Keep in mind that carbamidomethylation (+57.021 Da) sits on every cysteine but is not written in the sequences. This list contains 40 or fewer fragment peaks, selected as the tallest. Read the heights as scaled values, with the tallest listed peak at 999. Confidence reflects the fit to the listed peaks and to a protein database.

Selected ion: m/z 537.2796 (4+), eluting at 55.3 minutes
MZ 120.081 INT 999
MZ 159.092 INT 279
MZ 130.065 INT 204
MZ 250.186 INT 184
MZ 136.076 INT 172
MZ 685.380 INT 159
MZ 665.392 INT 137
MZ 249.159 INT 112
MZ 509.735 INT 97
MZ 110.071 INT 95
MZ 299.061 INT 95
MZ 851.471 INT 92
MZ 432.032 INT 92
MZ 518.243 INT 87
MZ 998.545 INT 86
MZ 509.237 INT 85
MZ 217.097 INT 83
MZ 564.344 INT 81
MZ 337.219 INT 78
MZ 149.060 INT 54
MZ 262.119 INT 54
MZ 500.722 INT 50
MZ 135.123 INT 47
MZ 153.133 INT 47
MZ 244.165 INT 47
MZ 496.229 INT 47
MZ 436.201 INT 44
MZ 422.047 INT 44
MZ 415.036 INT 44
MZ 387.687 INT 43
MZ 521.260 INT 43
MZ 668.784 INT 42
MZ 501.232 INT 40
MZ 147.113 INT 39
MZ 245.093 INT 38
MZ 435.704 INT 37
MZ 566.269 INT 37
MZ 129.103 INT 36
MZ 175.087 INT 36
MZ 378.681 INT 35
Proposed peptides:
1. FNGGGHINHTIFWTNLSPK[Label:13C(6)], 99%
Mods: a heavy SILAC label on K19
Molecular formula: C93[13C]6H142N28O26
Monoisotopic mass: 2145.0851 Da
Mass error: +1.9 ppm
Bonds covered: 10 of 18
Protein: Superoxide dismutase [Mn], mitochondrial (Sod2, P09671)
Location: 90-108
Protein's organism: Mus musculus
Residues the ladder does not order: F1-N2, G3-T10
Fragment annotation:
MZ 120.081 INT 999 <Imm-F>
MZ 159.092 INT 279 <Imm-W>
MZ 130.065 INT 204 <unassigned>
MZ 250.186 INT 184 <y2>
MZ 136.076 INT 172 <unassigned>
MZ 685.380 INT 159 <unassigned>
MZ 665.392 INT 137 <y6>
MZ 249.159 INT 112 <unassigned>
MZ 509.735 INT 97 <b10-NH3++>
MZ 110.071 INT 95 <Imm-H>
MZ 299.061 INT 95 <unassigned>
MZ 851.471 INT 92 <y7>
MZ 432.032 INT 92 <unassigned>
MZ 518.243 INT 87 <b10++>
MZ 998.545 INT 86 <y8>
MZ 509.237 INT 85 <b10-H2O++>
MZ 217.097 INT 83 <unassigned>
MZ 564.344 INT 81 <y5>
MZ 337.219 INT 78 <y3>
MZ 149.060 INT 54 <unassigned>
MZ 262.119 INT 54 <b2>
MZ 500.722 INT 50 <unassigned>
MZ 135.123 INT 47 <y1-H2O>
MZ 153.133 INT 47 <y1>
MZ 244.165 INT 47 <unassigned>
MZ 496.229 INT 47 <unassigned>
MZ 436.201 INT 44 <unassigned>
MZ 422.047 INT 44 <unassigned>
MZ 415.036 INT 44 <unassigned>
MZ 387.687 INT 43 <unassigned>
MZ 521.260 INT 43 <unassigned>
MZ 668.784 INT 42 <unassigned>
MZ 501.232 INT 40 <unassigned>
MZ 147.113 INT 39 <unassigned>
MZ 245.093 INT 38 <b2-NH3>
MZ 435.704 INT 37 <unassigned>
MZ 566.269 INT 37 <b15+++>
MZ 129.103 INT 36 <unassigned>
MZ 175.087 INT 36 <unassigned>
MZ 378.681 INT 35 <unassigned>

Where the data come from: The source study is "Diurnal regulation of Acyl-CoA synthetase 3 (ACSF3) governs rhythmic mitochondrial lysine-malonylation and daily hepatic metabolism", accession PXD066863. The analysed material came from Mus musculus. Liver extracts in 8 M urea with inhibitors, mixed with heavy SILAC reference, reduced, alkylated, LysC/trypsin digested, HLB desalted; anti-malonyl-lysine immunoaffinity enrichment; nanoLC C18 90-min gradient on Orbitrap Exploris 480. The digest was prepared with trypsin. Fragmentation was carried out by HCD, with Orbitrap Exploris 480 as the instrument.